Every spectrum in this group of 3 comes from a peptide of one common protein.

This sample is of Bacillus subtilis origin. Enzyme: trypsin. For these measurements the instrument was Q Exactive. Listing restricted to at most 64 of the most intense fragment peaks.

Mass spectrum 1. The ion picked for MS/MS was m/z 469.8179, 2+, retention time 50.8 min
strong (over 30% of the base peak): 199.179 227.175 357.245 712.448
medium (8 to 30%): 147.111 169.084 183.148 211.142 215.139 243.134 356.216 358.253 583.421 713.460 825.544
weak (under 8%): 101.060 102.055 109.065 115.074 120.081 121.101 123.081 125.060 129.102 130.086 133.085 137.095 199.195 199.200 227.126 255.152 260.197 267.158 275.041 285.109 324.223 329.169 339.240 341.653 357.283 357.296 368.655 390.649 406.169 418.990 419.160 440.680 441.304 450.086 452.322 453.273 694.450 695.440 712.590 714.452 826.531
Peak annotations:
102.055,imm(E)
129.102,y1-H2O
130.086,y1-NH3
147.111,y1
183.148,internal IP-CO
199.179,a2
211.142,internal IP
215.139,internal LE-CO
227.175,b2
243.134,internal LE
260.197,y2
339.240,y3-H2O
356.216,b3
357.245,y3
452.322,y4-H2O
583.421,y5
694.450,y6-H2O
695.440,y6-NH3
712.448,y6
825.544,y7
Top hit: LLEIIPIK (0.99)

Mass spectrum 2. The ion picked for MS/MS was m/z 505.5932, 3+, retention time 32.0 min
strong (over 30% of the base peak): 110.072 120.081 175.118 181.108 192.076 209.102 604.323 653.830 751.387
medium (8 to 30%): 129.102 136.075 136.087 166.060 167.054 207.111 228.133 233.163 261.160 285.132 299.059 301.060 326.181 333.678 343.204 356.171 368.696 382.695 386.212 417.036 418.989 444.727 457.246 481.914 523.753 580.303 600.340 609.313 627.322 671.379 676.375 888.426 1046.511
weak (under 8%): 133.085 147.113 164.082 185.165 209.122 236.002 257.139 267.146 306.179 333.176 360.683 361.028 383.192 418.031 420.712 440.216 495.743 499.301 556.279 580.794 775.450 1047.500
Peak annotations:
110.072,imm(H)
120.081,imm(F)
175.118,y1
181.108,a2
209.102,b2
233.163,internal FL-CO
257.139,internal HF-CO
261.160,internal FL
285.132,internal HF
326.181,y3-NH3
343.204,y3
356.171,b3
382.695,b7^2+
444.727,y7^2+
457.246,y4
481.914,y12^3+
523.753,y9^2+
580.303,y10^2+
604.323,y5
609.313,b6-H2O
627.322,b6
653.830,y11^2+
751.387,y6
1046.511,y9
Top hit: AHFLGTHFFNPAR (0.99)

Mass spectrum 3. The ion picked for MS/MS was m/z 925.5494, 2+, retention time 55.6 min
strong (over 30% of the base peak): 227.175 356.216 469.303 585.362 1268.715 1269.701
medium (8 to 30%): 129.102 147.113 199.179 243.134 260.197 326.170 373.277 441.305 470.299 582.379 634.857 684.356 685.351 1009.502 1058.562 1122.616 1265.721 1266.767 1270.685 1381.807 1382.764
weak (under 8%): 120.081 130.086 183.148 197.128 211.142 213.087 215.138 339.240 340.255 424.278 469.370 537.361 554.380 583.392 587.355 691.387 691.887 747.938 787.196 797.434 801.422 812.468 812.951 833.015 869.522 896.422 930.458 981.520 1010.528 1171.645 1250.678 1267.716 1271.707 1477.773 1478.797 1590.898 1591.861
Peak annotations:
129.102,y1-H2O
130.086,y1-NH3
147.113,y1
183.148,internal IP-CO
199.179,a2
211.142,internal IP
213.087,internal DP
215.138,internal LE-CO
227.175,b2
243.134,internal LE
260.197,y2
326.170,internal PDI
339.240,internal PIK
356.216,b3
373.277,y3
441.305,a4
469.303,b4
470.299,y4-H2O
582.379,b5
585.362,y5
634.857,y11^2+
684.356,internal PIKETD
691.387,y12^2+
691.887,y12^2+ 13C
747.938,y13^2+
801.422,y7
812.468,y14^2+
1058.562,y9
1171.645,y10
1250.678,y11-H2O
1265.721,b11
1268.715,y11
1381.807,y12
1590.898,b14
Top hit: LLEIIPIKETDPDILK (0.99)

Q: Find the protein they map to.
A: Probable 3-hydroxyacyl-CoA dehydrogenase (fadN, O32178).

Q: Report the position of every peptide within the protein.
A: AHFLGTHFFNPAR (154-166), LLEIIPIK (170-177), LLEIIPIKETDPDILK (170-185).

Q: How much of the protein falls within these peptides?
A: The coverage comes to 29 of 789 residues, or 4%.